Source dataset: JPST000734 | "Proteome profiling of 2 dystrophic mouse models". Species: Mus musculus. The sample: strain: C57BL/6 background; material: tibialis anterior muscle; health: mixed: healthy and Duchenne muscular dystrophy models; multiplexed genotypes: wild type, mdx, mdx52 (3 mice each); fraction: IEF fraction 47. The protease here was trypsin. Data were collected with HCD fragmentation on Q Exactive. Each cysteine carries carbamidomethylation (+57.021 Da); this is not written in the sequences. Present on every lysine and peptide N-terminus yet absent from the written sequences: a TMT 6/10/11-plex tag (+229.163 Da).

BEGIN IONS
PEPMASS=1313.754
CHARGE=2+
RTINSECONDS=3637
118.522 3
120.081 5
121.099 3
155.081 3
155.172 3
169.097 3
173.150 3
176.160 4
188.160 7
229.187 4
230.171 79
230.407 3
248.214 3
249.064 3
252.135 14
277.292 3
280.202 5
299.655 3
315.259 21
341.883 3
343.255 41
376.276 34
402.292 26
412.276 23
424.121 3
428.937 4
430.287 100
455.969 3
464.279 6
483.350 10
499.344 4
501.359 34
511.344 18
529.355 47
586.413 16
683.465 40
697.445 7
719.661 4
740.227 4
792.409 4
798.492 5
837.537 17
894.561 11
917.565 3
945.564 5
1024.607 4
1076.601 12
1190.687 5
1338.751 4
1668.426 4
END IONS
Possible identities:
  LSVPATFMLVSLDEGPGPPIK, probability 99%
Modifications: only the fixed ones
Matched intensity: 85%
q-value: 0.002
Assigned peaks:
120.081: immonium F
155.081: int. GP
169.097: int. PA
230.171: whole tag
252.135: int. PGP
315.259: a1
343.255: b1
376.276: y1
402.292: a2
412.276: b2-H2O
430.287: b2
501.359: a3
511.344: b3-H2O
529.355: b3
586.413: y3
683.465: y4
697.445: b5
798.492: b6
837.537: y6
894.561: y7
917.565: a7
945.564: b7
1076.601: b8
1338.751: y11